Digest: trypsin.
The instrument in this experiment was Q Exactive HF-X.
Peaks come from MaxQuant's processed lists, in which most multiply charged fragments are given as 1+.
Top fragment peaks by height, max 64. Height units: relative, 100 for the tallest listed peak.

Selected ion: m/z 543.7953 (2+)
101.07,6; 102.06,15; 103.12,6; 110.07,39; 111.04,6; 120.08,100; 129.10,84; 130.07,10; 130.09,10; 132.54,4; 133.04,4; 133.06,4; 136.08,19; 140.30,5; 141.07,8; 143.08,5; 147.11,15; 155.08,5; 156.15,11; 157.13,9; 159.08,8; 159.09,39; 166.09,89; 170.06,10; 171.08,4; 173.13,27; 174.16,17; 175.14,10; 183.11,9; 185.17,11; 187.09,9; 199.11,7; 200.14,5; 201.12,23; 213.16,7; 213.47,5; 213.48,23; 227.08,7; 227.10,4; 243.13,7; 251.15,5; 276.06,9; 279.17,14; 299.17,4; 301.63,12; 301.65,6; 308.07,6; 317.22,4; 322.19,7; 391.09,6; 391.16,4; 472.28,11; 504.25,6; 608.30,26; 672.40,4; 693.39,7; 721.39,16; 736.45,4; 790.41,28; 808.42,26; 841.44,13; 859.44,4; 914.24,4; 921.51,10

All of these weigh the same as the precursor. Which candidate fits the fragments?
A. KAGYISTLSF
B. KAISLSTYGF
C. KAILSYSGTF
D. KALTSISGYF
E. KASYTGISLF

E, peptide KASYTGISLF. Looking at matched b and y ions, we get 4 for A, 3 for B, 3 for C, 4 for D and 7 for E.

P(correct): 0.99
Fragment ions: [(166.09, "y1"), (279.17, "y2"), (200.14, "b2"), (608.30, "b6"), (721.39, "b7"), (808.42, "b8"), (921.51, "b9"), (183.11, "b2-NH3"), (790.41, "b8-H2O"), (693.39, "a7"), (120.08, "imm(F)"), (136.08, "imm(Y)")]